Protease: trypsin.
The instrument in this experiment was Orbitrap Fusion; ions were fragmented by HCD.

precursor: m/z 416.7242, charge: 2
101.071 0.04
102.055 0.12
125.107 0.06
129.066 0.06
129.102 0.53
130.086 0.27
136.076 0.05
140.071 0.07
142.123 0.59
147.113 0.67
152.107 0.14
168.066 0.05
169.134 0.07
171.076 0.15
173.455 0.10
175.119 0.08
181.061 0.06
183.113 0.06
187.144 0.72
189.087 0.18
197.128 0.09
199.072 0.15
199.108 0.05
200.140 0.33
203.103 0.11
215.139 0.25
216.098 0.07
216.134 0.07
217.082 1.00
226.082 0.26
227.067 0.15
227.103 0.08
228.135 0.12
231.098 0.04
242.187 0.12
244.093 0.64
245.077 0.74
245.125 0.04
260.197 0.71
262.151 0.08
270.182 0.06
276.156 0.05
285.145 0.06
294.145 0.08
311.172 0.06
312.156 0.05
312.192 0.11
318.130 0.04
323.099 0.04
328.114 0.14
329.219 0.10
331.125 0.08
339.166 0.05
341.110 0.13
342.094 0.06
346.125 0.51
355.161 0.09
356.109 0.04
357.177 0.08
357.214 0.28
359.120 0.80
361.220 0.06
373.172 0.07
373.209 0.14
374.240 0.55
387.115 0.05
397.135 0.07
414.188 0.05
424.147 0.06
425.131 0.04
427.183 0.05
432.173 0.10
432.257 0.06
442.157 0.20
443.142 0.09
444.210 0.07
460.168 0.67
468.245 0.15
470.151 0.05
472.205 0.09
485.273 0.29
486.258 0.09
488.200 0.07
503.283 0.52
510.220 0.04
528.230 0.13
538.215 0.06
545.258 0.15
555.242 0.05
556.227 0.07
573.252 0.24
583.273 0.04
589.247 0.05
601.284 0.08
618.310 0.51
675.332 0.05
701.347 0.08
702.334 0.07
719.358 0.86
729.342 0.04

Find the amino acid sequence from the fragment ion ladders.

At charge 2+, a precursor m/z of 416.7242 gives a neutral mass of 831.434 Da.

y series (read from the C-terminus; start 19.018, water plus a proton):
y1 147.113: +128.095 = K
y2 260.197: +113.084 = L/I
y3 374.240: +114.043 = N
y4 503.283: +129.043 = E
y5 618.310: +115.027 = D
y6 719.358: +101.048 = T
From the last y ion up to MH+: 113.08 = L/I

Reading the b ions from the N-terminus, with a proton (1.007) as the start:
b2 215.139: +214.132 = a mass that would fit L/I + T
b? 573.252: +358.113 = a gap that this step does not resolve
Mass difference, last b ion to MH+ minus H2O: 241.18 = a mass that would fit K + L/I

Peptide: ITDENLK | calculated mass: 831.434 Da. Caveat: nothing in these steps tells L from I.

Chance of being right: 0.99
Ions assigned: y6 at 719.358, DEN internal at 359.120, a2 at 187.144, y2 at 260.197, TDEN internal at 460.168, y1 at 147.113, y3 at 374.240, y1-18 at 129.102, y4 at 503.283, TDE internal at 346.125, y5 at 618.310, y4-18 at 485.273, y3-17 at 357.214, y1-17 at 130.086, b2 at 215.139, b5 at 573.252, a5 at 545.258, TDE-18 internal at 328.114, DEN-18 internal at 341.110, y2-18 at 242.187, imm. E at 102.055, y4-17 at 486.258, DENL internal at 472.205, b2-18 at 197.128, y5-17 at 601.284, y6-18 at 701.347, ENL internal at 357.177, b5-17 at 556.227, y6-17 at 702.334, b5-18 at 555.242, b3-18 at 312.156, ENL-18 internal at 339.166